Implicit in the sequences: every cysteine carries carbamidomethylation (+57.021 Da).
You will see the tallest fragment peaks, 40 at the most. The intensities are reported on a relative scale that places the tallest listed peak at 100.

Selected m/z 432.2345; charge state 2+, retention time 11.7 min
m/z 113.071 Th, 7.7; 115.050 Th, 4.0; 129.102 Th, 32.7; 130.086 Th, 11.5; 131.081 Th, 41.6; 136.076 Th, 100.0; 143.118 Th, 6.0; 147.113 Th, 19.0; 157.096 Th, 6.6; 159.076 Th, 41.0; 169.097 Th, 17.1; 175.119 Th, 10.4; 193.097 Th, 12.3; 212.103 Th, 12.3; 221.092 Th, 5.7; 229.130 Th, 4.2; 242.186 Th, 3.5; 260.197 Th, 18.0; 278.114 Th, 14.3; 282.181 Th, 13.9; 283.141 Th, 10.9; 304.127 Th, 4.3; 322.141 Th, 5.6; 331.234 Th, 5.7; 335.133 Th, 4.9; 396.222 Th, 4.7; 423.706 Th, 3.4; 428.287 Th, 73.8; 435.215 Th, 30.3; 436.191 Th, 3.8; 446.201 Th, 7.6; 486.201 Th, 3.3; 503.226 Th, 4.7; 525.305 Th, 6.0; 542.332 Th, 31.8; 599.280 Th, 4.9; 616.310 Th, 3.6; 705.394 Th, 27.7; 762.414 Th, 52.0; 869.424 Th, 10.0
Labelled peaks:
y1 +K: 147.113
y2 +L: 260.197
y3 +A: 331.234
y4 +P: 428.287
y5 +N: 542.332
y6 +Y: 705.394
y7 +G: 762.414
b2 +TG: 159.076
b3 +Y: 322.141
y1-H2O: 129.102
y1-NH3: 130.086
y2-H2O: 242.186
y5-NH3: 525.305
b3-H2O: 304.127
a2: 131.081
internal PA: 169.097
internal GY-CO: 193.097
internal NP: 212.103
internal GY: 221.092
internal YN: 278.114
internal PAL: 282.181
internal NPA: 283.141
internal GYN: 335.133
internal NPAL: 396.222
internal YNPA: 446.201
imm Y: 136.076
Proposed peptide: TGYNPALK - confident, 99%
Modified residues: none
Elemental formula: C39H62N10O12
Monoisotopic mass: 862.4549 Da
Error: -0.5 ppm
Share of listed intensity explained: 85%

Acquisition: Enzymatic digestion was performed using trypsin. Instrument used: Orbitrap Exploris 480.